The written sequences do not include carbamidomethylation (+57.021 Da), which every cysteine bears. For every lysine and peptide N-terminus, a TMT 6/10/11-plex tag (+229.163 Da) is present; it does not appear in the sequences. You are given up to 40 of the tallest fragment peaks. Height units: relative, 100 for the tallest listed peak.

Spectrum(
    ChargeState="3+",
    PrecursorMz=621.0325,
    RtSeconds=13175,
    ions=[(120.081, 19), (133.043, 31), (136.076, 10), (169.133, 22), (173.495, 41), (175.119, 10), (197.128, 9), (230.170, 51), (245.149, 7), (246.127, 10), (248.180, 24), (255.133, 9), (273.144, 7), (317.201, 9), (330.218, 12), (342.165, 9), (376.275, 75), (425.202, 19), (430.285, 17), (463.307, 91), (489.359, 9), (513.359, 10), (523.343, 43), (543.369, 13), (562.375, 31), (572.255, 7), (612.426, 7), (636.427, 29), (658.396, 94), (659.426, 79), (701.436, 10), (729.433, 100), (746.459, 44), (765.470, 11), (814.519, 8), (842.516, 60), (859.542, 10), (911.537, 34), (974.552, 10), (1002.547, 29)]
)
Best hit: SLLDALCISPVSK
Chance of being right: 0.99
Modified residues: only the fixed ones
Precursor error: -2.1 ppm
Order not fixed by the main ion series: none
Annotation: Imm-C(cam) at 133.043, PV-CO internal at 169.133, PV internal at 197.128, cleaved tag at 230.170, b1 at 317.201, y4²⁺ at 330.218, y1 at 376.275, b2 at 430.285, y2 at 463.307, b3 at 543.369, y3 at 562.375, b4 at 658.396, y4 at 659.426, a5 at 701.436, b5 at 729.433, y5 at 746.459, a6 at 814.519, b6 at 842.516, y6 at 859.542, a7 at 974.552, b7 at 1002.547

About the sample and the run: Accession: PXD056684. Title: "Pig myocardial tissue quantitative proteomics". The sample was obtained from Sus scrofa domesticus. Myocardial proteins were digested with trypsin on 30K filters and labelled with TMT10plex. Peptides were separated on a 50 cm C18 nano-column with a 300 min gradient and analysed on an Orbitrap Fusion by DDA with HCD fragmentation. Sample details: strain: Large White; material: myocardial tissue. The digesting enzyme was trypsin. Fragmentation: HCD; instrument: Orbitrap Fusion.